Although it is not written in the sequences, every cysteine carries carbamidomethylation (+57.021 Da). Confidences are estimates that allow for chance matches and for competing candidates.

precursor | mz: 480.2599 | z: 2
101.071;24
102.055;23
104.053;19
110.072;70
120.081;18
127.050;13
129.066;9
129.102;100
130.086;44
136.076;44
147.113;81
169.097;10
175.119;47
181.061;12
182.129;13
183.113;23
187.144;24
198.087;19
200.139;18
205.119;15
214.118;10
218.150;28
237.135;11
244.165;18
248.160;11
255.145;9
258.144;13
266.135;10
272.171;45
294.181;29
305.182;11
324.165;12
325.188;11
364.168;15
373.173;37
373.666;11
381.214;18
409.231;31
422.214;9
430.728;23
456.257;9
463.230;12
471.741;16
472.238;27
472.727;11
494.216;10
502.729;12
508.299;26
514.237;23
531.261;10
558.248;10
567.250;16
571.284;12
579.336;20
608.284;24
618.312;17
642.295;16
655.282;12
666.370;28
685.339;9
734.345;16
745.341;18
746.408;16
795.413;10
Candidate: VNKDDIQK (prob. 99%)
Precursor mass error: -3.2 ppm; Matched intensity: 28%; Cleavages seen: 5 of 7
What each peak is: 147.113 y_1, 618.312 y_5, 746.408 y_6, 430.728 y_7 2+, 214.118 b_2, 685.339 b_6, 129.102 y_1-H2O, 130.086 y_1-NH3, 258.144 y_2-NH3, 422.214 y_7-NH3 2+, 325.188 b_3-NH3, 795.413 b_7-H2O, 471.741 precursor-NH3 2+, 101.071 imm(Q)
Likely interfering peptide: NRNEQESAVHPR (3+, m/z 479.57): 175.119 y_1, 272.171 y_2, 409.231 y_3, 508.299 y_4, 514.237 b_4, 579.336 y_5, 642.295 b_5, 666.370 y_6

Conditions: Origin (species): Homo sapiens. Experimental condition: extract: immunoprecipitate, in-gel digest. Protease used: trypsin. Instrument: Q Exactive (fragmentation by HCD).